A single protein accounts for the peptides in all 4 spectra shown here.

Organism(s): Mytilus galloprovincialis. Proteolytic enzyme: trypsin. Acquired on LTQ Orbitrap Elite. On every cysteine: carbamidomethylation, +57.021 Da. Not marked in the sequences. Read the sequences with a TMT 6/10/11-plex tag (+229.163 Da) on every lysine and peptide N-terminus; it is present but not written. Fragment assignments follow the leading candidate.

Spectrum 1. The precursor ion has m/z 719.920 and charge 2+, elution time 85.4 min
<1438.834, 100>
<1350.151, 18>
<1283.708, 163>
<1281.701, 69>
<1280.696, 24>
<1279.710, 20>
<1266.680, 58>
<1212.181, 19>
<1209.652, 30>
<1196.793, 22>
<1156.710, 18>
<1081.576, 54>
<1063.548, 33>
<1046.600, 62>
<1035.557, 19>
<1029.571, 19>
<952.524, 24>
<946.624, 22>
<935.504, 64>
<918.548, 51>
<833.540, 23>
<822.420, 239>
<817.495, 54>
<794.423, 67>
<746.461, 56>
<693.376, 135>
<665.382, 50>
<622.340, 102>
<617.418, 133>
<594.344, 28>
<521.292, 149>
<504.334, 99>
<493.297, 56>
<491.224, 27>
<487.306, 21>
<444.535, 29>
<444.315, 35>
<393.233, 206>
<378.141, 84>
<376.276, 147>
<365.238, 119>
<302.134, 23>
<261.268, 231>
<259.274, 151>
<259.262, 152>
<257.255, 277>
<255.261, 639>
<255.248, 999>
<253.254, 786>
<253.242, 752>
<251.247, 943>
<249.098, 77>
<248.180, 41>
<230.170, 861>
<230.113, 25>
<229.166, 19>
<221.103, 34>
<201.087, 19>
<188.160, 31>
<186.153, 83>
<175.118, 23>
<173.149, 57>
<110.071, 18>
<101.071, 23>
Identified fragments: y1 +K at 376.28, y2 +Q at 504.33, y3 +L at 617.42, y4 +E at 746.46, y5 +A at 817.50, y6 +T at 918.55, y7 +Q at 1046.60, b1 +Y at 393.23, b2 +Q at 521.29, b3 +T at 622.34, b4 +A at 693.38, b5 +E at 822.42, b6 +L at 935.50, y2-NH3 at 487.31, y7-NH3 at 1029.57, a1 at 365.24, a2 at 493.30, a3 at 594.34, a4 at 665.38, a5 at 794.42, precursor at 1438.83, immonium Q at 101.07, cleaved tag at 230.17
Suggested sequence: YQTAELQK [99%]

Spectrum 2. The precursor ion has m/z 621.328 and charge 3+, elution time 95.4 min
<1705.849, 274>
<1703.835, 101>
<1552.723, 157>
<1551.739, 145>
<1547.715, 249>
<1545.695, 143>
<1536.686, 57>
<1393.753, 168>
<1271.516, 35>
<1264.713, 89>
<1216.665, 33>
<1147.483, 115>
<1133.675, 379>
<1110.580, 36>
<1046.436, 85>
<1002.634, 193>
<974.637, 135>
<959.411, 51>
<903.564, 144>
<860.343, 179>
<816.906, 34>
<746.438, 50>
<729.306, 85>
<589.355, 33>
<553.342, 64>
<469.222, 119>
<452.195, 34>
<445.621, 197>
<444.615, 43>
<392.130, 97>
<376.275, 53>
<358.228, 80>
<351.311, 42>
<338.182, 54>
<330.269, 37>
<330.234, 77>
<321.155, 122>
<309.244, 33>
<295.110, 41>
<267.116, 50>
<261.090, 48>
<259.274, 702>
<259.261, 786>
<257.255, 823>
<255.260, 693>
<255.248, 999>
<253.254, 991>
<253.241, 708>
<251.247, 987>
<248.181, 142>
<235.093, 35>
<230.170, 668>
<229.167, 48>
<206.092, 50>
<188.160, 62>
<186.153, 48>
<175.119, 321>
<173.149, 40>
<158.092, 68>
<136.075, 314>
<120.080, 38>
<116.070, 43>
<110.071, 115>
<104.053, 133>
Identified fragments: y1 +R at 175.12, y2 +Y at 338.18, y3 +M at 469.22, y5 +ME at 729.31, y6 +M at 860.34, y7 +V at 959.41, y8 +S at 1046.44, y9 +T at 1147.48, b1 +Q at 358.23, b4 +KTS at 903.56, b5 +V at 1002.63, b6 +M at 1133.68, b7 +M at 1264.71, b8 +E at 1393.75, y1-NH3 at 158.09, y2-NH3 at 321.16, y3-NH3 at 452.20, a1 at 330.23, a5 at 974.64, int MME at 392.13, immonium M at 104.05, immonium Y at 136.08, cleaved tag at 230.17
Suggested sequence: QKTSVMMEMYR [99%]

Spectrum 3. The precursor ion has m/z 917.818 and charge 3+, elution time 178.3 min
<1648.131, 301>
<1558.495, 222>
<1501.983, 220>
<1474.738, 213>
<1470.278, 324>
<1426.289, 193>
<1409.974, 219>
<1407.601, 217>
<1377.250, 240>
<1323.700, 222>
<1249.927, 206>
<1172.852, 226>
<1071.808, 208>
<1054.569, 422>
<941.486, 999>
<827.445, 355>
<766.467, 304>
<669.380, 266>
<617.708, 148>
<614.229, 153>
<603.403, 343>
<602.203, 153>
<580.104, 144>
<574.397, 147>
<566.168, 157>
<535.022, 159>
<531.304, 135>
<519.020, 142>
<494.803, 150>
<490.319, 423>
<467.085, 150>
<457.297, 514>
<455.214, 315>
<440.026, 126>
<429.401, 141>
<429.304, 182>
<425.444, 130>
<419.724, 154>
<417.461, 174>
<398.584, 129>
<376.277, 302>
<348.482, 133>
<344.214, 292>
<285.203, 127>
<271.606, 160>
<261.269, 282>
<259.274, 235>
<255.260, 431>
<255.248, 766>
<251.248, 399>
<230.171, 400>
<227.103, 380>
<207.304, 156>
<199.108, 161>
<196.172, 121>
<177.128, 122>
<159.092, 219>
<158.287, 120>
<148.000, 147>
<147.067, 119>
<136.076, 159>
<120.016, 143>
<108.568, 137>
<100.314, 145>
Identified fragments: y1 +K at 376.28, y2 +N at 490.32, y3 +I at 603.40, y4 +Y at 766.47, b1 +N at 344.21, b2 +L at 457.30, b4 +PD at 669.38, b6 +SA at 827.45, b7 +N at 941.49, b8 +L at 1054.57, a2 at 429.30, int PEID at 455.21, immonium Y at 136.08, immonium W at 159.09, cleaved tag at 230.17
Suggested sequence: NLPDSANLPEIDWQYYINK [99%]

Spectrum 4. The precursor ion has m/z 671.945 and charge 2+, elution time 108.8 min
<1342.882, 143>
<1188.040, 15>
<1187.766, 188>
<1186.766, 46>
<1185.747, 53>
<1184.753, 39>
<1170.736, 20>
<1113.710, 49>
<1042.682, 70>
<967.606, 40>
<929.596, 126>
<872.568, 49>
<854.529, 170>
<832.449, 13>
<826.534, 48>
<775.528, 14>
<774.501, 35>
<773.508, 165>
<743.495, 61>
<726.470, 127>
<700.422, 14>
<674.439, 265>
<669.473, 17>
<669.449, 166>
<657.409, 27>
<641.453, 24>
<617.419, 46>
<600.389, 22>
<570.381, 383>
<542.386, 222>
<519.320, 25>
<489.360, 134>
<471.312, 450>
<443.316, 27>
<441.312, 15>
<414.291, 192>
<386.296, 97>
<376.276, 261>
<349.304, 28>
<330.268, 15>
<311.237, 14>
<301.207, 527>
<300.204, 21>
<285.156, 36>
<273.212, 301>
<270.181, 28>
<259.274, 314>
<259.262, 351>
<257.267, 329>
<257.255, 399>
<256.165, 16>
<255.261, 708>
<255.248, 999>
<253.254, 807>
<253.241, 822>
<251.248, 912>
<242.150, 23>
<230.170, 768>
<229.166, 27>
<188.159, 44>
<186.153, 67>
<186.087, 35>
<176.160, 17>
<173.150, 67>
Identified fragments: y1 +K at 376.28, y2 +I at 489.36, y3 +Q at 617.42, y4 +G at 674.44, y5 +V at 773.51, y6 +V at 872.57, y7 +G at 929.60, y8 +I at 1042.68, b1 +A at 301.21, b2 +I at 414.29, b3 +G at 471.31, b4 +V at 570.38, b5 +V at 669.45, b6 +G at 726.47, b7 +Q at 854.53, b8 +I at 967.61, y3-NH3 at 600.39, y4-NH3 at 657.41, a1 at 273.21, a2 at 386.30, a3 at 443.32, a4 at 542.39, a5 at 641.45, a7 at 826.53, precursor at 1342.88, int GVV at 256.17, int IGV at 270.18, int VGQ at 285.16, cleaved tag at 230.17
Suggested sequence: AIGVVGQIK [99%]

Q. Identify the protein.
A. VWFD domain-containing protein (MGAL_10B075027, A0A8B6DL53).